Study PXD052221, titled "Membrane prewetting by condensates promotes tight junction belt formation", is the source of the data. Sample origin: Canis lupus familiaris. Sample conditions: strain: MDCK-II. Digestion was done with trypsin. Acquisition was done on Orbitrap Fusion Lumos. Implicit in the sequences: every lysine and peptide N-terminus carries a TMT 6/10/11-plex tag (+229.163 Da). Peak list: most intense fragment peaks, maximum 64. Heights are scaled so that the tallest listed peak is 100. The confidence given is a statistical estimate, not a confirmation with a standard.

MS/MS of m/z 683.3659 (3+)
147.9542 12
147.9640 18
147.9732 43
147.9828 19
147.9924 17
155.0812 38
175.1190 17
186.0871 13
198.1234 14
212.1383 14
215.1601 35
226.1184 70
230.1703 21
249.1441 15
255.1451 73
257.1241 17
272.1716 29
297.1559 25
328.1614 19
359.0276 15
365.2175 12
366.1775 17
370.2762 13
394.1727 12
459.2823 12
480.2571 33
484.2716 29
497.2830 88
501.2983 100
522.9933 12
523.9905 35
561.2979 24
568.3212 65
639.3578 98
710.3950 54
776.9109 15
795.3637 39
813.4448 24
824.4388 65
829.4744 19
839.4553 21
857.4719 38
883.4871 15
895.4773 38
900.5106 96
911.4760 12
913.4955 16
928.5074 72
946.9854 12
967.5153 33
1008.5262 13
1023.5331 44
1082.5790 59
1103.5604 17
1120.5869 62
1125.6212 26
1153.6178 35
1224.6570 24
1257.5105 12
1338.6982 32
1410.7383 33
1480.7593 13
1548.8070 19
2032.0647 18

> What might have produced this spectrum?
RDPGTTAPGAANAAAPQPR, probability 99%

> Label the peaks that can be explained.
y1	175.1190
y2	272.1716
y4	497.2830
y4²⁺	249.1441
y5	568.3212
y6	639.3578
y7	710.3950
y8	824.4388
y9	895.4773
y11	1023.5331
y12	1120.5869
b2	501.2983
b6	857.4719
b7	928.5074
b9	1082.5790
b10	1153.6178
b11	1224.6570
b12	1338.6982
b14	1480.7593
y2-NH3	255.1451
y4-NH3	480.2571
y12-NH3	1103.5604
b2-NH3	484.2716
b6-H2O	839.4553
b7-NH3	911.4760
b8-NH3	1008.5262
a6	829.4744
a7	900.5106
a10	1125.6212
internal PG	155.0812
internal AN	186.0871
internal PQ-CO	198.1234
internal PQ	226.1184
internal AAN	257.1241
internal APQ	297.1559
internal AANA	328.1614
whole tag	230.1703

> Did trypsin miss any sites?
After R1; 1 in total.